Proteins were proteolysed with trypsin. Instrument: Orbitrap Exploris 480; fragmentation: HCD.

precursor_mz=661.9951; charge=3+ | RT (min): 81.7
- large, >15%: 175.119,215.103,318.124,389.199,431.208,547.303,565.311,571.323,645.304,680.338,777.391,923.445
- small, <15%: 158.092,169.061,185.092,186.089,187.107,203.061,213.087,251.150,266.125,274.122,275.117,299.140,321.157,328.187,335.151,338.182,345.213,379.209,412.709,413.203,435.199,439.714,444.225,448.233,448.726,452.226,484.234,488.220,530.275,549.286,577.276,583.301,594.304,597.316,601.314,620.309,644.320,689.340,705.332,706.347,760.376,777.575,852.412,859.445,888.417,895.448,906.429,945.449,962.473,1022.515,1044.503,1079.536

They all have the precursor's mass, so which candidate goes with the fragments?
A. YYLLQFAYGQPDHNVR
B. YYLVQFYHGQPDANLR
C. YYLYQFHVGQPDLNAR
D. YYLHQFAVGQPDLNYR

D
How many b and y ions does each candidate match? 1 for A, 1 for B, 1 for C and 14 for D.

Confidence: 99%
Fragment annotation:
  158.092 y1-NH3
  175.119 y1
  185.092 internal PD-CO
  186.089 internal GQ
  213.087 internal PD
  251.150 internal LH
  266.125 internal HQ
  299.140 a2
  321.157 y2-NH3
  338.182 y2
  379.209 internal LHQ
  389.199 y6^2+
  435.199 y3-NH3
  444.225 y7-H2O^2+
  452.226 y3
  484.234 internal HQFA
  547.303 y4-H2O
  549.286 a4
  565.311 y4
  577.276 b4
  644.320 b11-NH3^2+
  680.338 y5
  705.332 b5
  777.391 y6
  852.412 b6
  888.417 y7-NH3
  895.448 a7
  906.429 b7-NH3
  923.445 b7
  945.449 y8-NH3
  962.473 y8
  1022.515 b8
  1044.503 y9-NH3
  1079.536 b9